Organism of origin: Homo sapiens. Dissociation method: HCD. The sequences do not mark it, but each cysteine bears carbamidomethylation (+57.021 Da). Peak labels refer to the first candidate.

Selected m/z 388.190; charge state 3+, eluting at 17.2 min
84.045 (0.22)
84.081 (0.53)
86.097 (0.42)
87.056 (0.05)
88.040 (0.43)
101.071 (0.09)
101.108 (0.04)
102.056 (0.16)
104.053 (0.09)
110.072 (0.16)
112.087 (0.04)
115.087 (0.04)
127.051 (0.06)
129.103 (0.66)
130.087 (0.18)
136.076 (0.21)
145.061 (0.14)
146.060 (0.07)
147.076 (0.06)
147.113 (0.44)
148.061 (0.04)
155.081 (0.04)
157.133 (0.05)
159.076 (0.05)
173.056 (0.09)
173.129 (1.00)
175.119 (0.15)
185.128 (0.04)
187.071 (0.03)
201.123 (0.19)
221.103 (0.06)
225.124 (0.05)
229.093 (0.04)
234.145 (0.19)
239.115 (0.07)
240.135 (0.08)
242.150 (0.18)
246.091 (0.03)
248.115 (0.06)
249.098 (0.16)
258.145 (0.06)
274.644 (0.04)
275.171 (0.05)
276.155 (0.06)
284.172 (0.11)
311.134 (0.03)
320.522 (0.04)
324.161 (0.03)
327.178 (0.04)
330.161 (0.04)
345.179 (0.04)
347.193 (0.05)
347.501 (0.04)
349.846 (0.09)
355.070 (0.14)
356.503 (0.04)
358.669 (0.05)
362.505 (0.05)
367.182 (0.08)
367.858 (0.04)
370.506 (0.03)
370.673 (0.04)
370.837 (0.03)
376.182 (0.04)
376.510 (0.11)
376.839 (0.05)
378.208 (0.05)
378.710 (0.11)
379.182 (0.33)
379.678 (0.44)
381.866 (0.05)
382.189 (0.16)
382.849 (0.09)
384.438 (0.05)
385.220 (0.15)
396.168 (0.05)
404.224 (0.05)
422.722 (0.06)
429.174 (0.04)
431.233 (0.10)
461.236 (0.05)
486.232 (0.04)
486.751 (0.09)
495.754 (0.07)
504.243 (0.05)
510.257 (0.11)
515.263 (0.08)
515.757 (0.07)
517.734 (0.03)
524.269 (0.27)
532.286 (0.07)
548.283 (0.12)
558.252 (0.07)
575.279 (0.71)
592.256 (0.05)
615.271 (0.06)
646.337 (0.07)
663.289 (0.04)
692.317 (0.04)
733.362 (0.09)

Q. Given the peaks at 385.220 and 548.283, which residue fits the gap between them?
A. Observed difference: 163.063. Matching residue: tyrosine (Y). Residue mass: 163.063.

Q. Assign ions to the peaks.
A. y1 at 147.113, y2 at 284.172, y3 at 385.220, y4 at 548.283, y4(2+) at 274.644, y6 at 733.362, y6(2+) at 367.182, y7(2+) at 431.233, y8(2+) at 495.754, y9(2+) at 524.269, y9(3+) at 349.846, b2 at 173.056, b6 at 615.271, y1-H2O at 129.103, y1-NH3 at 130.087, y5-NH3(2+) at 330.161, y6-NH3(2+) at 358.669, y7-NH3(2+) at 422.722, y8-H2O(2+) at 486.751, y9-H2O(2+) at 515.263, y9-NH3(2+) at 515.757, a1 at 88.040, a2 at 145.061, precursor-H2O(3+) at 382.189, Imm-E-H2O at 84.045, Imm-K-NH3 at 84.081, Imm-Q at 101.071, Imm-K at 101.108, Imm-E at 102.056, Imm-H at 110.072, Imm-Y at 136.076

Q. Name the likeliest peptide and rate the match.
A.
- DGEKGQYTHK (0.99)